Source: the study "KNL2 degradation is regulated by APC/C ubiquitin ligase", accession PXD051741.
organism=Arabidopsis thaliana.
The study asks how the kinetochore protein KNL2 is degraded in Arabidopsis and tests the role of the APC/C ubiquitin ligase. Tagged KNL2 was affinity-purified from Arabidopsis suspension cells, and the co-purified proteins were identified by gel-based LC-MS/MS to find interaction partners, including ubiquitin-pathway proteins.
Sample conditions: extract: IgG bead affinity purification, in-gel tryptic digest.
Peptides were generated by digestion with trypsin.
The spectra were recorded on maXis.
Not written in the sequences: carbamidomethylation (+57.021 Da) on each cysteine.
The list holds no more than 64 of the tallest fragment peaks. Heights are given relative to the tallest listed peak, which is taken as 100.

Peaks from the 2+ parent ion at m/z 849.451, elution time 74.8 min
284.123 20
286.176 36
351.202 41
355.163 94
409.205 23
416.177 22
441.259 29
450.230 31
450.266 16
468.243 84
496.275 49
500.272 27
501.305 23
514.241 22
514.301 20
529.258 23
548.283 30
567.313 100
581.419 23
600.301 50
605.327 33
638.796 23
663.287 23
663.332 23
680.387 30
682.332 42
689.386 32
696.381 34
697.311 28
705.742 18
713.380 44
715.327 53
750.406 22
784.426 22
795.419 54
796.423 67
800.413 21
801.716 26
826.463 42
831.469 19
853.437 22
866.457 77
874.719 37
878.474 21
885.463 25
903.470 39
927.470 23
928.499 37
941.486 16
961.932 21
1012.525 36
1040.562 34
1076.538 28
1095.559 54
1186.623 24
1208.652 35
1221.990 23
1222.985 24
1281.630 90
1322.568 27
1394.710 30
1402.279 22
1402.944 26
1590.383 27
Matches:
#1 DAPALVDLATGQEILAT, high
Modifications: none | Elemental formula: C74H124N18O27 | Calculated monoisotopic mass: 1696.8883 Da | Matched intensity: 38% | Cleavages seen: 9 of 16 | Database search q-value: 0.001 | Measured neutral mass: 1696.887 Da | Order not fixed by the main ion series: D1-P3, T10-E13, L15-T17
Fragment annotation: 284.12 [b3], 286.18 [y3-18], 355.16 [b4], 416.18 [internal TGQE], 450.23 [b5-18], 468.24 [b5], 496.28 [internal PALVD], 567.31 [b6], 682.33 [b7], 713.38 [y7-18], 795.42 [b8], 866.46 [b9], 885.46 [y9-18], 903.47 [y9], 1281.63 [b13], 1394.71 [b14]